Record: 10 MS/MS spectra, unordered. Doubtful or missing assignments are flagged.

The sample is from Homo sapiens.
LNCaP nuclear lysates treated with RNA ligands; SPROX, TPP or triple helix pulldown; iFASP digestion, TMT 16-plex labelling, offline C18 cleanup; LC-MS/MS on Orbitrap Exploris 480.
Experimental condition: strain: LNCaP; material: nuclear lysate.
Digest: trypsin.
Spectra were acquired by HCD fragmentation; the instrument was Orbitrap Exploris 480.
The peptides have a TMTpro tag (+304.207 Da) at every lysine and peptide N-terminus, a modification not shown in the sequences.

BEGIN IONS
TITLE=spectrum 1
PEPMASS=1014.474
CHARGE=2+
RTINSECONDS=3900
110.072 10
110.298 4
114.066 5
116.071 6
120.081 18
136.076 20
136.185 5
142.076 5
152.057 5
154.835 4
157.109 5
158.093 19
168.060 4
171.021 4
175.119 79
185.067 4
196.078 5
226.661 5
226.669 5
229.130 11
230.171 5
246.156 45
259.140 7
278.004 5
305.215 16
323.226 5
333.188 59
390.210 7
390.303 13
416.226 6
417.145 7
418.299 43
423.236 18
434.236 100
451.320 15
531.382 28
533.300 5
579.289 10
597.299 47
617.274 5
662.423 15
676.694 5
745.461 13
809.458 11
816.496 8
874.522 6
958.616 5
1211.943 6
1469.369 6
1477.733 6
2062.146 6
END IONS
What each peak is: none
Matches: unknown

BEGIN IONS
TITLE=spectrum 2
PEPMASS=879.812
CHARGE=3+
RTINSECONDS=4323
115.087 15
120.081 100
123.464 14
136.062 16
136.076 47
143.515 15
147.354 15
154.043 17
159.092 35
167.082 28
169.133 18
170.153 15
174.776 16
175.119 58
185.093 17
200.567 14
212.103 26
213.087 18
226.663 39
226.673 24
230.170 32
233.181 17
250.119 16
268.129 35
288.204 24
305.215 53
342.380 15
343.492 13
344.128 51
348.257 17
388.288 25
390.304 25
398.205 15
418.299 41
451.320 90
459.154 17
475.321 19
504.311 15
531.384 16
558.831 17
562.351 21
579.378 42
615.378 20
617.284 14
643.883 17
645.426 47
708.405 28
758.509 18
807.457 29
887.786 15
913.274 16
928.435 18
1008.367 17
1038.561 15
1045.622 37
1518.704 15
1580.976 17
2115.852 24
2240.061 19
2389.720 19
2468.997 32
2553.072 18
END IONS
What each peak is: y1+ +K = 451.320; y2+ +Q = 579.378; b1+ +L = 418.299; b2+ +L = 531.384; b3+ +N = 645.426; b4+ +I = 758.509; b7+ +TAD = 1045.622; y2-NH3+ = 562.351; a1+ = 390.304; internal DPM = 344.128; internal PSNV = 398.205; internal DPMD = 459.154; imm(W) = 159.092; intact tag = 305.215
Matches:
  LLNITADPMDWSPSNVQK - 90%
Modified residues: only the fixed ones
Theoretical neutral mass: 2636.4129 Da
Bonds covered: 7 of 17
Protein match: SAM pointed domain-containing Ets transcription factor (SPDEF, O95238)

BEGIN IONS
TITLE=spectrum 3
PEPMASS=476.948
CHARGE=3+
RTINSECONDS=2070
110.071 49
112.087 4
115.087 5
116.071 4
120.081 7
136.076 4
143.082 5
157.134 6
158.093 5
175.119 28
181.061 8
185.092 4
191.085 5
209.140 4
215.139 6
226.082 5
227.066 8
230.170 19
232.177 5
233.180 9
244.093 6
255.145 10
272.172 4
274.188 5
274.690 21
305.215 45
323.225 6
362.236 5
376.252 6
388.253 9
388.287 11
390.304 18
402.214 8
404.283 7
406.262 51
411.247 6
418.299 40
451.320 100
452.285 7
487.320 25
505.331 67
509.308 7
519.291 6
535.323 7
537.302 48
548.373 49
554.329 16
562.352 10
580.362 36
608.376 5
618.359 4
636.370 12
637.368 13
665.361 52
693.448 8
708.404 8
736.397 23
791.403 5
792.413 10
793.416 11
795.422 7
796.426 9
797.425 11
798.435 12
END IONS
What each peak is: y1+ +K = 451.320; y2+ +E = 580.362; y3+ +L = 693.448; b1+ +T = 406.262; b2+ +M = 537.302; b3+ +Q = 665.361; b4+ +A = 736.397; y2-H2O+ = 562.352; b2-H2O+ = 519.291; a2+ = 509.308; a3+ = 637.368; a4+ = 708.404; intact tag = 305.215
Matches:
  TMQALEK - 95%
Modified residues: only the fixed ones
Theoretical neutral mass: 1427.8303 Da
Bonds covered: 6 of 6

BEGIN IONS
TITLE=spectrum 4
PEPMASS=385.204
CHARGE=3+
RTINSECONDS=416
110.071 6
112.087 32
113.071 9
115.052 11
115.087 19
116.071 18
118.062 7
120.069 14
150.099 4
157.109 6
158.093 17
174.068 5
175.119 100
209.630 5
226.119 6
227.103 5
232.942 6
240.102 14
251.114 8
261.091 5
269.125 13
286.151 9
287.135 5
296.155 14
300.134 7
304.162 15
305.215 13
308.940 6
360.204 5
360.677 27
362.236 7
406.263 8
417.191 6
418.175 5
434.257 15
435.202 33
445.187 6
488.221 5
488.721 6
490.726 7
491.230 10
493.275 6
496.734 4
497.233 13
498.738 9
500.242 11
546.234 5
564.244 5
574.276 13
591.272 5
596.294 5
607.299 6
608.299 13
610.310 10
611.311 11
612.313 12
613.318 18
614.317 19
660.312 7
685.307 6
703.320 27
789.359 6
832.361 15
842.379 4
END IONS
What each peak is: none
Matches: no confident match

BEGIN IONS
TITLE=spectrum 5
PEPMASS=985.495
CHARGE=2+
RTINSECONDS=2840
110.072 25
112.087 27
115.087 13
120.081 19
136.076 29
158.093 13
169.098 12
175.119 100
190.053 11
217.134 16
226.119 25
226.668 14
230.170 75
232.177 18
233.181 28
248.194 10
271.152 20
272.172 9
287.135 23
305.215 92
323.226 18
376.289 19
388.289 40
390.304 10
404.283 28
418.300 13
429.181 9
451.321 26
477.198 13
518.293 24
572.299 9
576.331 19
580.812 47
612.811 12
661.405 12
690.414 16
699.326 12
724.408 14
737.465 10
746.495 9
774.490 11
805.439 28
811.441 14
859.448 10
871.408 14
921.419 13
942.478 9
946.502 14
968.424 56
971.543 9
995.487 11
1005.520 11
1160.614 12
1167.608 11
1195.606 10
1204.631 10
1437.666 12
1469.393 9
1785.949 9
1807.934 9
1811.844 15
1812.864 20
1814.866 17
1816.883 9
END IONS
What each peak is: y1+ +R = 175.119; y6+ = 690.414; y13+ = 1437.666; b1+ +I = 418.300; b5+ = 805.439; y1-NH3+ = 158.093; a1+ = 390.304; imm(R-NH3) = 112.087; intact tag = 305.215
Matches:
  IDSANMNDDITTSLR - 75%

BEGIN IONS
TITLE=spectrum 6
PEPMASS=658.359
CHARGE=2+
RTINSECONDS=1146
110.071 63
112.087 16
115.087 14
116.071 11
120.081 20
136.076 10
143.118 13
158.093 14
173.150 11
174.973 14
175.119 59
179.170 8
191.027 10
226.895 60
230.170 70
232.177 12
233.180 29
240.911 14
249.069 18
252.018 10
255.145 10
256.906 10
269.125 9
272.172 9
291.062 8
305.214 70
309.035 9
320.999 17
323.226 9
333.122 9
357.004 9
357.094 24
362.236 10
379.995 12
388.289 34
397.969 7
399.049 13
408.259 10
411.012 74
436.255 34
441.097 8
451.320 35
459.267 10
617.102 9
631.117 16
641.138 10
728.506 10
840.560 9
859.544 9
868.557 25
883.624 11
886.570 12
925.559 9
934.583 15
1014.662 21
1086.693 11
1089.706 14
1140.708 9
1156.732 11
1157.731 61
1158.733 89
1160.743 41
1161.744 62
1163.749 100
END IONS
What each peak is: none
Matches: no peptide assigned

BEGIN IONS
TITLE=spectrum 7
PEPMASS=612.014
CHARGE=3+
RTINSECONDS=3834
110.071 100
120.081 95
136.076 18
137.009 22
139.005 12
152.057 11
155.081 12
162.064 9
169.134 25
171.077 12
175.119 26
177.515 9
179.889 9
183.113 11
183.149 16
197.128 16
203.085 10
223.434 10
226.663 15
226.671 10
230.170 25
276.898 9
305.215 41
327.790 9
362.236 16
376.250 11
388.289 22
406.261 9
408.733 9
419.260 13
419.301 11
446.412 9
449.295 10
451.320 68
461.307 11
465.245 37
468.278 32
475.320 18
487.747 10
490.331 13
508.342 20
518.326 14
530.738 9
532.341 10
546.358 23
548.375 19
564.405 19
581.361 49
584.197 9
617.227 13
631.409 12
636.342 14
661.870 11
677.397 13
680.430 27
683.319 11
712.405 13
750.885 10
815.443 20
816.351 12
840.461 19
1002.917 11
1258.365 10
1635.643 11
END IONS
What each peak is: y1+ +K = 451.320; y2+ +P = 548.375; b1+ +Y = 468.278; b2+ +I = 581.361; b3+ +M = 712.405; b5+ +AG = 840.461; imm(F) = 120.081; imm(Y) = 136.076; intact tag = 305.215
Matches:
  YIMAGFPVCPK - 75%

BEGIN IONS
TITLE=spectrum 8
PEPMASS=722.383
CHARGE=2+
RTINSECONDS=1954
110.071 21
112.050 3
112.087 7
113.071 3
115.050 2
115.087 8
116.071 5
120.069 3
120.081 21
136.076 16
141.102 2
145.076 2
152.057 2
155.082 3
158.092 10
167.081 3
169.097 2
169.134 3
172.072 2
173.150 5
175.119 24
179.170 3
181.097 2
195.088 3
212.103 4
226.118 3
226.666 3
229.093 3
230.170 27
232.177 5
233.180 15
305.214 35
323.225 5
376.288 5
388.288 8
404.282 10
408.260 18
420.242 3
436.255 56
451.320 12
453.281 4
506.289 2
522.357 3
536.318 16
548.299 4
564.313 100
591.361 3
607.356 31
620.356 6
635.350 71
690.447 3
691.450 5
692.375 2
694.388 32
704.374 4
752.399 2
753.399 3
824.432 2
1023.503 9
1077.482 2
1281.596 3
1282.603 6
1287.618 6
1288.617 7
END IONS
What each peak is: none
Matches: no peptide assigned

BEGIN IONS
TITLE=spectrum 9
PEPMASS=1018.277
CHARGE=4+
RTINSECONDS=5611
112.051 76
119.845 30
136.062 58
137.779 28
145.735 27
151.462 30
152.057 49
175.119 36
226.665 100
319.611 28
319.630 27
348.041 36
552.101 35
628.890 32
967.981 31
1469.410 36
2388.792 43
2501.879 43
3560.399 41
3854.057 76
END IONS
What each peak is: none
Matches: no peptide assigned

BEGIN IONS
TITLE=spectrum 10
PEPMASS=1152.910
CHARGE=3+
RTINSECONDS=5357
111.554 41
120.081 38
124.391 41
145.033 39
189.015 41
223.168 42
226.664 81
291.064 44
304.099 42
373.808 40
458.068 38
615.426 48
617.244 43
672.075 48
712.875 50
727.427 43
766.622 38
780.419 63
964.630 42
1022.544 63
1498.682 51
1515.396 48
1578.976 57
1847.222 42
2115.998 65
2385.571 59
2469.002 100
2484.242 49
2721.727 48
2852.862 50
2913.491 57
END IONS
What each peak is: none
Matches: unidentified